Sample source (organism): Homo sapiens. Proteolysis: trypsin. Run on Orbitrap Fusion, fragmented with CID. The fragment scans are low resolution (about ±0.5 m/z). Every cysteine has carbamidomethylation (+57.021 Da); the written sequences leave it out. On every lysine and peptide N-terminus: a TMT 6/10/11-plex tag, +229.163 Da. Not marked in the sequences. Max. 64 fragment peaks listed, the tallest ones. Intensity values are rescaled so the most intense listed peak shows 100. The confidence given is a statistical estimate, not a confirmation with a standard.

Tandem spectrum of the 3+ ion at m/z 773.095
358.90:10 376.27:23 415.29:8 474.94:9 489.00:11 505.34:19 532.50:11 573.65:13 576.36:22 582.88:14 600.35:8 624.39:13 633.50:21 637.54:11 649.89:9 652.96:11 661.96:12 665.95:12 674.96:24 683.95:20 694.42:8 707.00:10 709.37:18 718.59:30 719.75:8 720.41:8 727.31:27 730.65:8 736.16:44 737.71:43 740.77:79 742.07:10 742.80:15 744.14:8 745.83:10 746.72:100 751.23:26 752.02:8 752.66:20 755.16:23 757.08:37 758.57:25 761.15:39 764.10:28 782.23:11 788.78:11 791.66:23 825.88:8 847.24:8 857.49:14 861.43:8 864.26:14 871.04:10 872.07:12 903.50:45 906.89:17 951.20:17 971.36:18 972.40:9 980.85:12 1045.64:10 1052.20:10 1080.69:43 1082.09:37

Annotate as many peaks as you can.
376.27 -> y1 +K; 505.34 -> y2 +E; 576.36 -> y3 +A; 736.16 -> y4 +C; 864.26 -> y5 +Q; 358.90 -> b2^2+ +KE; 415.29 -> b3^2+ +L; 489.00 -> b4^2+ +F; 532.50 -> b5^2+ +S; 582.88 -> b6^2+ +T; 633.50 -> b7^2+ +T; 683.95 -> b8^2+ +T; 791.66 -> b10^2+ +SQ; 906.89 -> b12^2+ +CA; 1045.64 -> b5-18; 718.59 -> b9-18^2+

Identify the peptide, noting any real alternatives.
KELFSTTTSQCAEK - near certain, 99%

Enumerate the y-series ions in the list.
y1, y2, y3, y4 and y5.

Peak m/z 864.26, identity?
Identity of m/z 864.26: y5 - the last 5 residues (QCAEK), charge 1+.

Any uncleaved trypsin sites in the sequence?
Count: 1. Location: after K1.